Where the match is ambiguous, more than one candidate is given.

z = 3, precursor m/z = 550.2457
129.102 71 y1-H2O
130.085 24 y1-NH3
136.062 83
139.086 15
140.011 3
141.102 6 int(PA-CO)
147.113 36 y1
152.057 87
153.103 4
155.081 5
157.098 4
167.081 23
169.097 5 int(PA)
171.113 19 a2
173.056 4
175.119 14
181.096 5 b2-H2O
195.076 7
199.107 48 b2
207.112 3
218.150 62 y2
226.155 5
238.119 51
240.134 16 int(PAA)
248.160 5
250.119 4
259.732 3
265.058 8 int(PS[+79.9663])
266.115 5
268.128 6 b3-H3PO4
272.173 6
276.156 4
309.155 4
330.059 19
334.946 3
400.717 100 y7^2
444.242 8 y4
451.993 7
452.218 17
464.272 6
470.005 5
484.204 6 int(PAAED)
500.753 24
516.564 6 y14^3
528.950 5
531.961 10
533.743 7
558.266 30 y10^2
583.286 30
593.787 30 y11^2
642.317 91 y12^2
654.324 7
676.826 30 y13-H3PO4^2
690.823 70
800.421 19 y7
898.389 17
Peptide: TPS[+79.9663]PAAEDAREPEAK (probable)
PTMs: phosphorylation on S3
Error: +0.7 ppm
Bond coverage: 9 of 14
Protein match: Symplekin (SYMPK, Q92797)
Taxon: Homo sapiens

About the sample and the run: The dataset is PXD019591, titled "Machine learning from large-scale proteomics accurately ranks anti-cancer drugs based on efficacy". Source organism: Homo sapiens. Conditions of this sample: material: cancer cell line. The proteins were cleaved with trypsin. Spectrometer: Q Exactive Plus.